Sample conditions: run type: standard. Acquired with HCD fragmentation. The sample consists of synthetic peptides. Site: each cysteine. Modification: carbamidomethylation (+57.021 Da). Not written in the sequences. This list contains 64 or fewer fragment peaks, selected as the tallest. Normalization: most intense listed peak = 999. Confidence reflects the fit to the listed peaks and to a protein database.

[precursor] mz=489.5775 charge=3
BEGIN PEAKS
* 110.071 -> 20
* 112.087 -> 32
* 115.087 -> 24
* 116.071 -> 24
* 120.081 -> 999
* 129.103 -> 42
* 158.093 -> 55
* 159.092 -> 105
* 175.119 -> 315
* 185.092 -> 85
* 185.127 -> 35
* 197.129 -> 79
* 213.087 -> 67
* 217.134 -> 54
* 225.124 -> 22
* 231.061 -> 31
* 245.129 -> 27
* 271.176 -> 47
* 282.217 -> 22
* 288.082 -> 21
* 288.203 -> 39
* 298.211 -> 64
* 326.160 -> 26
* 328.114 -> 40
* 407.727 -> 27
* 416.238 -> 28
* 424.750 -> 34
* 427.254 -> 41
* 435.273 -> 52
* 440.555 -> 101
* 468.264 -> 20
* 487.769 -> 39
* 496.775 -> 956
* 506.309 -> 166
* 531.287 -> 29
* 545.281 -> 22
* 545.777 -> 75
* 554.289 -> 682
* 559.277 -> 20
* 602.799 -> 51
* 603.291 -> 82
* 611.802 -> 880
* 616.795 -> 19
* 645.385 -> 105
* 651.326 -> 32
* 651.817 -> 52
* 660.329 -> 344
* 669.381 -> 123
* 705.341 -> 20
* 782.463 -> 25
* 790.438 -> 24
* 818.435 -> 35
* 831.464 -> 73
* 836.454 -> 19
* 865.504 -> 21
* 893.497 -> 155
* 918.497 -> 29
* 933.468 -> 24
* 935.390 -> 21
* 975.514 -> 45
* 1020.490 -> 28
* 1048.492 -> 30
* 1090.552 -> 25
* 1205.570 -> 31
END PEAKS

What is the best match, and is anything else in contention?
FPDDGSWRAFLR, probability 99%

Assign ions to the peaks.
120.081 imm. F | 496.775 y8²⁺ | 611.802 y10²⁺ | 554.289 y9²⁺ | 660.329 y11²⁺ | 175.119 y1 | 506.309 y4 | 159.092 imm. W | 645.385 y5-NH3 | 440.555 y11³⁺ | 185.092 int. PD-CO | 603.291 y10-NH3²⁺ | 545.777 y9-NH3²⁺ | 831.464 y6-NH3 | 213.087 int. PD | 158.093 y1-NH3 | 217.134 a2 | 435.273 y3 | 651.817 y11-NH3²⁺ | 602.799 y10-H2O²⁺ | 271.176 y2-NH3 | 975.514 y8-NH3 | 328.114 int. PDD | 288.203 y2 | 487.769 y8-H2O²⁺ | 424.750 y6²⁺ | 112.087 imm. R-NH3 | 651.326 y11-H2O²⁺ | 1205.570 y10-NH3 | 231.061 int. DD | 918.497 y7-NH3 | 416.238 y6-NH3²⁺ | 245.129 b2 | 1090.552 y9-NH3 | 545.281 y9-H2O²⁺ | 288.082 int. DDG | 468.264 y7²⁺